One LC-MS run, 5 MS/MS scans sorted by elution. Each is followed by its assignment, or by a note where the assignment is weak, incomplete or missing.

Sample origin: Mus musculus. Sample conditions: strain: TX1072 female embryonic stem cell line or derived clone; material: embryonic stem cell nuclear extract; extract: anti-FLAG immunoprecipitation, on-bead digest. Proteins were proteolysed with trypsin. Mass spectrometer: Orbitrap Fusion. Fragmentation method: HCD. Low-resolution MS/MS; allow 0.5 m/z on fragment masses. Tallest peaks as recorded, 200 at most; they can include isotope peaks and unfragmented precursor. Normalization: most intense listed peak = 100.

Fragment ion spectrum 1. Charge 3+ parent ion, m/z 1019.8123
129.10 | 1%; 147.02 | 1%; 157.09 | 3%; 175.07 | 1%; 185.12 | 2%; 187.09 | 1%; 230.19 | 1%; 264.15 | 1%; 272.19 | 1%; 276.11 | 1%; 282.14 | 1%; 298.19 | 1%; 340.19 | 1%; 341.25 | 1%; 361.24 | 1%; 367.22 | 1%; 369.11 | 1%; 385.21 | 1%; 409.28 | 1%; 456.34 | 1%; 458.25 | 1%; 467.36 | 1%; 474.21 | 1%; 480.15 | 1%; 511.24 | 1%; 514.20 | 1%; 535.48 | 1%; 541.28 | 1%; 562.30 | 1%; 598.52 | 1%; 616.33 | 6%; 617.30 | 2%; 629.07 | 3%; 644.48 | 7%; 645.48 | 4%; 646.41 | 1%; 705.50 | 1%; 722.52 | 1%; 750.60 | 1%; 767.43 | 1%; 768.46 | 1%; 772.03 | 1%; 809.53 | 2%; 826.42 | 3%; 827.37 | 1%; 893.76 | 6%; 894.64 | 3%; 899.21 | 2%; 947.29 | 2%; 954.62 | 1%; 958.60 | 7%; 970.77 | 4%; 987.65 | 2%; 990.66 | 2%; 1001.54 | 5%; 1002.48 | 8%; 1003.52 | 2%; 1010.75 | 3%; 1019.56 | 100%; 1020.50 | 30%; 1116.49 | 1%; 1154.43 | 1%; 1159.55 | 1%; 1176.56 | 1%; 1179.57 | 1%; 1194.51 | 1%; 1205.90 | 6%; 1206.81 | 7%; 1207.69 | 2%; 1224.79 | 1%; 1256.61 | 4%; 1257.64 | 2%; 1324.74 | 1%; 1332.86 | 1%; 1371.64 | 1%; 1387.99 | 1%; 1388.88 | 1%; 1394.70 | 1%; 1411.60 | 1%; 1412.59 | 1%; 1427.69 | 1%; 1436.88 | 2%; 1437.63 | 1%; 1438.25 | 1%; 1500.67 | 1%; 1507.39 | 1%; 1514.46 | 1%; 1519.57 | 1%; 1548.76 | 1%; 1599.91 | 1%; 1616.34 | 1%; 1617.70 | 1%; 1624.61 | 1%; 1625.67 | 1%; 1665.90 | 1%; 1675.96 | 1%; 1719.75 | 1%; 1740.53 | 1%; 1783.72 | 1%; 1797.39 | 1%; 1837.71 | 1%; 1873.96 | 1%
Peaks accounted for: [(175.07, "y1"), (947.29, "y9"), (474.21, "y9 2+"), (1159.55, "y11"), (1256.61, "y12"), (629.07, "y12 2+"), (1371.64, "y13"), (750.60, "y14 2+"), (899.21, "y17 2+"), (893.76, "y26 3+"), (1436.88, "y28 2+"), (958.60, "y28 3+"), (990.66, "y29 3+"), (185.12, "b2"), (282.14, "b3"), (1427.69, "y28-H2O 2+"), (264.15, "b3-H2O"), (361.24, "b4-H2O"), (1257.64, "y12 isotope")]
Rank 1: SPPPETSSSSTSDPVTKDPPDAPSTSESIR with an M+1 precursor [strong]
Elemental formula: C126H202N34O54
Monoisotopic mass: 3055.4106 Da
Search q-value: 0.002
Species: Mus musculus

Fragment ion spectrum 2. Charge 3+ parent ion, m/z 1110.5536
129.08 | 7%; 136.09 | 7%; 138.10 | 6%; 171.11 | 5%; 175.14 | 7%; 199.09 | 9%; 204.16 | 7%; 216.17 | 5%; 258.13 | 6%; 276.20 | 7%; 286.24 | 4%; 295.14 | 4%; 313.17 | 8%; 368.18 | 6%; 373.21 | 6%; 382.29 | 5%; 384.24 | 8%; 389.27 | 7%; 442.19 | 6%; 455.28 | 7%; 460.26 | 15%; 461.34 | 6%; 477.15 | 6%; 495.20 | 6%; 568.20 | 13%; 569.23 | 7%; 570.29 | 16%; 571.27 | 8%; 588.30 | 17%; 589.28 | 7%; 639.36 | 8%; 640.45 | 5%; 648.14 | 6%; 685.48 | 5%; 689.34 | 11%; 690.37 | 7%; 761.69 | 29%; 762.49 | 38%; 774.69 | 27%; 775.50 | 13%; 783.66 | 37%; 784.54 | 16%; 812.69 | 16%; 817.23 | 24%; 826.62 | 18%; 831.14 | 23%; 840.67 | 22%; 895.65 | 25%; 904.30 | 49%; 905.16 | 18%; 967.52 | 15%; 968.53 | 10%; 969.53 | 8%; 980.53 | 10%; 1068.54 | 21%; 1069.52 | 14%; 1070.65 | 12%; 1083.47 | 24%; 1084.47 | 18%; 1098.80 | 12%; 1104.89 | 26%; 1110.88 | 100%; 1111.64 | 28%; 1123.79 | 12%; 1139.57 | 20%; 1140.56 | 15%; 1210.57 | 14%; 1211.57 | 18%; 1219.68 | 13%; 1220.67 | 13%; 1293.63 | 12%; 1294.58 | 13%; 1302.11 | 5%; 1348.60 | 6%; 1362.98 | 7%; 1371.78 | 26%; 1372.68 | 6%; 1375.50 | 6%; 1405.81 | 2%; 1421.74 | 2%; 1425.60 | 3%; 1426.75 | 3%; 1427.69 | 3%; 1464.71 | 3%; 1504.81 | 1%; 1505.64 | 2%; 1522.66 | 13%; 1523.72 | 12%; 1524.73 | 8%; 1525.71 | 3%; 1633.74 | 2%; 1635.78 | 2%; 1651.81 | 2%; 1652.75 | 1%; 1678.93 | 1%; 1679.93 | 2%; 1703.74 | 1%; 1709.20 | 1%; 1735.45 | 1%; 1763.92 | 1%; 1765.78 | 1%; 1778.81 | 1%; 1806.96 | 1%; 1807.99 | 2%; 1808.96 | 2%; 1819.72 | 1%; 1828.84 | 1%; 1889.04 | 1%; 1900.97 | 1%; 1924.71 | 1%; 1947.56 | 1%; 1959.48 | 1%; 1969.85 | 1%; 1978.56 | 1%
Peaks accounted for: [(276.20, "y2"), (389.27, "y3"), (689.34, "y6"), (967.52, "y8"), (1068.54, "y9"), (1139.57, "y10"), (1210.57, "y11"), (762.49, "y14 2+"), (1651.81, "y15"), (826.62, "y15 2+"), (1371.78, "y25 2+"), (1522.66, "y28 2+"), (199.09, "b2"), (286.24, "b3"), (373.21, "b4"), (588.30, "b6"), (685.48, "b7"), (1083.47, "b10"), (1293.63, "b12"), (1464.71, "b14"), (783.66, "b15 2+"), (1678.93, "b16"), (1806.96, "b17"), (904.30, "b17 2+"), (129.08, "y1-H2O"), (1505.64, "y14-H2O"), (1633.74, "y15-H2O"), (774.69, "b15-H2O 2+"), (831.14, "b16-H2O 2+"), (171.11, "a2"), (460.26, "y4 or b5"), (570.29, "b6-H2O or y10 2+"), (1104.89, "parent-H2O 3+"), (589.28, "b6 isotope"), (968.53, "y8 isotope"), (1069.52, "y9 isotope"), (1084.47, "b10 isotope"), (1140.56, "y10 isotope"), (1652.75, "y15 isotope")]
Rank 1: TPSSSQPERLPIGNTIQPSQ[Deamidated]AATFMNDAIEK [very weak] / TPSSSQPERLPIGNTIQ[Deamidated]PSQAATFMNDAIEK [very weak] / TPSSSQPERLPIGNTIQPSQAATFMNDAIEK with an M+1 precursor [very weak] / TPSSSQPERLPIGNTIQPSQAATFMN[Deamidated]DAIEK [very weak]

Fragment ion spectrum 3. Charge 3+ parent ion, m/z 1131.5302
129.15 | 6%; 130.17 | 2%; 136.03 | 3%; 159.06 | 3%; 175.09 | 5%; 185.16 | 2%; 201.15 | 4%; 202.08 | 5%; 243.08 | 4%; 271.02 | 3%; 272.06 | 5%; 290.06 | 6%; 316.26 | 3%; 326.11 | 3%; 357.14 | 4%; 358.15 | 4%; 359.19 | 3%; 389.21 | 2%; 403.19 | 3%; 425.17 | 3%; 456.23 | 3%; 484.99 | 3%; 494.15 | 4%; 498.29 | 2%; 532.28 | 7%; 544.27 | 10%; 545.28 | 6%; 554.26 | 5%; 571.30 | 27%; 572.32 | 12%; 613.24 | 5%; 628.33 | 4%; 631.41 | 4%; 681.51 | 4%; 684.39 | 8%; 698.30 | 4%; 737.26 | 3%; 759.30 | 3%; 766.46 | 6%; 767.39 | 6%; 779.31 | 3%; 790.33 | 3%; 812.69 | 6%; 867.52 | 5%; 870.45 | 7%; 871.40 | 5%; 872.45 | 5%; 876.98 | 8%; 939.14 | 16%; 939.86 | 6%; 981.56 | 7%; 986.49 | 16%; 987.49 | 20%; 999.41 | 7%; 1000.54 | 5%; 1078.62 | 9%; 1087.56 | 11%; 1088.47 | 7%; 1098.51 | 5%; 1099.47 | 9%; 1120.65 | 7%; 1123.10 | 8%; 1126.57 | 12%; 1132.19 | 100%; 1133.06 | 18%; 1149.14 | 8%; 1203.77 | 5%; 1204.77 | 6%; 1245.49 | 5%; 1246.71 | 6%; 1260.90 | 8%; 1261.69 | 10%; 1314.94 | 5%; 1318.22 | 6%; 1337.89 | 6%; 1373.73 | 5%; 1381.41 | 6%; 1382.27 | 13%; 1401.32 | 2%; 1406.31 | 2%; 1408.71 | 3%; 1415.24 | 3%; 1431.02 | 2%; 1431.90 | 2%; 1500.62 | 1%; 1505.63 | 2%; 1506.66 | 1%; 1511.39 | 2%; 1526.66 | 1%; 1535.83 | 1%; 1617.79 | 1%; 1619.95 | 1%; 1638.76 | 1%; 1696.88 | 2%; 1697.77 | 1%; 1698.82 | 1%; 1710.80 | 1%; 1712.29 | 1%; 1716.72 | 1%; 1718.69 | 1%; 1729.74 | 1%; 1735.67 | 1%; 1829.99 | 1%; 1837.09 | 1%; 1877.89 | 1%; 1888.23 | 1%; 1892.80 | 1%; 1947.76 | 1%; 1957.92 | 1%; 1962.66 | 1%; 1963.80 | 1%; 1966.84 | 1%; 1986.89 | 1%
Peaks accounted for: [(544.27, "y5"), (986.49, "y9"), (1087.56, "y10"), (867.52, "y16 2+"), (981.56, "y18 2+"), (779.31, "y21 3+"), (1203.77, "y22 2+"), (1431.02, "y26 2+"), (290.06, "b3"), (403.19, "b4"), (202.08, "b4 2+"), (532.28, "b5"), (631.41, "b6"), (759.30, "b7"), (987.49, "b9"), (272.06, "b3-H2O"), (613.24, "b6-H2O"), (1500.62, "a14"), (1088.47, "y10 isotope")]
Rank 1: SSDLEVQLDANMKPMPFN[Deamidated]SEATPTEDGAQLR [moderate]

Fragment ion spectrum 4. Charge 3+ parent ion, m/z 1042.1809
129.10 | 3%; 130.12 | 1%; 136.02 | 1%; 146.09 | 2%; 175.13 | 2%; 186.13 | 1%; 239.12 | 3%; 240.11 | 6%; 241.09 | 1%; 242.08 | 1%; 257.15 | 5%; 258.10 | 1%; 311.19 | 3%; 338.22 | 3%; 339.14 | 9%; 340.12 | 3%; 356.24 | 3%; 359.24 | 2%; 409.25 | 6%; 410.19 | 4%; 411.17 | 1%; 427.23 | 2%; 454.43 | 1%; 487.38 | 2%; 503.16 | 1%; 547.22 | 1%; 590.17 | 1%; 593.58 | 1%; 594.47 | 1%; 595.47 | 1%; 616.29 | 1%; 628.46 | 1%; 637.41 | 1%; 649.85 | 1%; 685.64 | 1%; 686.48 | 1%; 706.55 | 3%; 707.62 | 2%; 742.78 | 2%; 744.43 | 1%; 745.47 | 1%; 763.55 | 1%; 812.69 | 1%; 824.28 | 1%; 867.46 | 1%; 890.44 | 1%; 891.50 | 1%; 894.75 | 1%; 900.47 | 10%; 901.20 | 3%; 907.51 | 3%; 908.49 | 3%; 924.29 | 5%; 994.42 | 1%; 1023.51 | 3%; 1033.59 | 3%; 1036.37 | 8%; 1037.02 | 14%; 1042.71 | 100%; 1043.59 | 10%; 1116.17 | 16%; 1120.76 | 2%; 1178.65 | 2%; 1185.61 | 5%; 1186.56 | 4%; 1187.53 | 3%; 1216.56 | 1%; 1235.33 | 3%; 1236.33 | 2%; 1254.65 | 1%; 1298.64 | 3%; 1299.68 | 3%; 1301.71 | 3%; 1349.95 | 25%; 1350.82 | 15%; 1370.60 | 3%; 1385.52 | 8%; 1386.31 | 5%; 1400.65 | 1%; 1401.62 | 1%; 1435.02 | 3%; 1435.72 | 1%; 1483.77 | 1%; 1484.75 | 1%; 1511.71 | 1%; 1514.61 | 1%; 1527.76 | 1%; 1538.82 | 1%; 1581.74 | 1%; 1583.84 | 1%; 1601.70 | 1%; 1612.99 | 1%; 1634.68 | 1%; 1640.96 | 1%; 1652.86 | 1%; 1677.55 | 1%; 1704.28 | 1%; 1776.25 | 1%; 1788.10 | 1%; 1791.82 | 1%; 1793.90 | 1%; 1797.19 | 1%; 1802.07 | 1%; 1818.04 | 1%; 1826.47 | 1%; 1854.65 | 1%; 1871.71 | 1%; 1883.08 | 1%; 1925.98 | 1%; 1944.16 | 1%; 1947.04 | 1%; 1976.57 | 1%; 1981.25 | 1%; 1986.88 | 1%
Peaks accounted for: [(175.13, "y1"), (359.24, "y3"), (487.38, "y4"), (616.29, "y5"), (745.47, "y6"), (908.49, "y7"), (1023.51, "y8"), (1299.68, "y10"), (1370.60, "y11"), (1483.77, "y12"), (1120.76, "y19 2+"), (1235.33, "y21 2+"), (824.28, "y21 3+"), (1349.95, "y23 2+"), (900.47, "y23 3+"), (1385.52, "y24 2+"), (1435.02, "y25 2+"), (257.15, "b2"), (129.10, "b2 2+"), (356.24, "b3"), (427.23, "b4"), (890.44, "y7-H2O"), (891.50, "y7-NH3"), (239.12, "b2-H2O"), (240.11, "b2-NH3"), (338.22, "b3-H2O"), (339.14, "b3-NH3"), (409.25, "b4-H2O"), (637.41, "b6-H2O"), (867.46, "b8-H2O"), (706.55, "b13-H2O 2+"), (1036.37, "parent-H2O 3+"), (136.02, "Y immonium"), (1484.75, "y12 isotope")]
Rank 1: QQVAPMDDETGKELVLALYDYQ[Deamidated]EKSPR [strong]
Elemental formula: C136H214N34O48S
Monoisotopic mass: 3123.5070 Da
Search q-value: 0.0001
Species: Mus musculus

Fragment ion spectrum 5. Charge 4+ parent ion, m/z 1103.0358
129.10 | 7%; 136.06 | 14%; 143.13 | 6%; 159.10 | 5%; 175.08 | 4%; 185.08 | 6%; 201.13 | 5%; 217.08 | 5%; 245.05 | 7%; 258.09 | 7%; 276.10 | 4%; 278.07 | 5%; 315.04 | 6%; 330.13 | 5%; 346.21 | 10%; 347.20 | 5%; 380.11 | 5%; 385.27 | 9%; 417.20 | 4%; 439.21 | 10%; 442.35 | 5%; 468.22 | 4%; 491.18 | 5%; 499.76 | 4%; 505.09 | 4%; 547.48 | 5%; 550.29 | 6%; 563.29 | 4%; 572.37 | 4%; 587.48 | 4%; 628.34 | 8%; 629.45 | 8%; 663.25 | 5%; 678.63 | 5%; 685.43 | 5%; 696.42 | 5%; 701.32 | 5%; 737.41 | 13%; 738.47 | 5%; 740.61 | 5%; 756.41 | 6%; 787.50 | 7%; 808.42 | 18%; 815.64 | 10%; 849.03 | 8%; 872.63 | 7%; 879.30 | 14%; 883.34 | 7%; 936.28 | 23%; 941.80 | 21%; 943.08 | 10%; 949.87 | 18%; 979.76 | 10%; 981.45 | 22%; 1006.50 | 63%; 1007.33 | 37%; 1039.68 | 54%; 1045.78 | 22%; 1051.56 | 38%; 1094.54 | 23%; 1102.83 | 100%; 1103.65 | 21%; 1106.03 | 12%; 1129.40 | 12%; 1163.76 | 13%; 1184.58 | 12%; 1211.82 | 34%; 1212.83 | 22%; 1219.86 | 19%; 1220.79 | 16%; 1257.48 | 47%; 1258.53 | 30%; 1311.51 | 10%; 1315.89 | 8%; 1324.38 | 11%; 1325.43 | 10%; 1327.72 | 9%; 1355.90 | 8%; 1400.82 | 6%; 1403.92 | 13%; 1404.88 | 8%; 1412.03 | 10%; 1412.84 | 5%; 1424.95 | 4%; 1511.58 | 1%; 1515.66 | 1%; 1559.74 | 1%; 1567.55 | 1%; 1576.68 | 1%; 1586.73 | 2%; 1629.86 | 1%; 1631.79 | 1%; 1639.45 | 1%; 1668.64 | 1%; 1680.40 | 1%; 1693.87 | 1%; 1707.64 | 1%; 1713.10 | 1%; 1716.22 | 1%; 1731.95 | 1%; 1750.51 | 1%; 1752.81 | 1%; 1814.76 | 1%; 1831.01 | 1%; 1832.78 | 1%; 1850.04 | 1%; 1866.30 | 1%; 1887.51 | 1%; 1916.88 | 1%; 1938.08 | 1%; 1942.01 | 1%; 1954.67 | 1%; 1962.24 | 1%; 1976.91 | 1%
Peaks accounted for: [(787.50, "y7"), (587.48, "y10 2+"), (1400.82, "y13"), (1163.76, "y21 2+"), (1211.82, "y22 2+"), (941.80, "y26 3+"), (1576.68, "y29 2+"), (1051.56, "y29 3+"), (1106.03, "y30 3+"), (737.41, "b6"), (981.45, "b8"), (491.18, "b8 2+"), (1094.54, "b9"), (1257.48, "b10"), (1586.73, "b13"), (1311.51, "b35 3+"), (879.30, "b15 2+ or y24-H2O 3+"), (1355.90, "y25 2+ or b24 2+"), (136.06, "Y immonium"), (159.10, "W immonium"), (738.47, "b6 isotope"), (1258.53, "b10 isotope")]
Rank 1: RSDSYQEDIYPMTP[Oxidation]GTEPALTPDEWLGGIN[Deamidated]RDPVLMSLK [very weak] / RSDSYQEDIYPM[Oxidation]TPGTEPALTPDEWLGGINR[Deamidated]DPVLMSLK [very weak] / RSDSYQEDIYPM[Oxidation]TPGTEPALTPDEWLGGIN[Deamidated]RDPVLMSLK [very weak] / RSDSYQEDIYPM[Oxidation]TPGTEPALTPDEWLGGINRDPVLMSLK with an M+1 precursor [very weak]
Species: Mus musculus